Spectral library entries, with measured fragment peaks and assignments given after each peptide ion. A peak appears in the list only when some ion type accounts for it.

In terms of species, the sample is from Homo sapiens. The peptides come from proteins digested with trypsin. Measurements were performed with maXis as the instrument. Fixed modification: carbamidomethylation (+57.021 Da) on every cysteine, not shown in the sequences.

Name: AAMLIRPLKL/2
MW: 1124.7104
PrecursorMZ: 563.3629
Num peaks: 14
274.120 52 b3+
387.209 184 b4+
470.337 57 y4+
495.342 123 internal RPLK
609.410 39 y5-NH3+
626.435 373 y5+
656.386 240 b6+
739.516 827 y6+
838.531 39 a8+
852.603 718 y7+
866.542 60 b8+
983.650 999 y8+
994.621 94 b9+
1125.716 903 prec+
Probability: 99%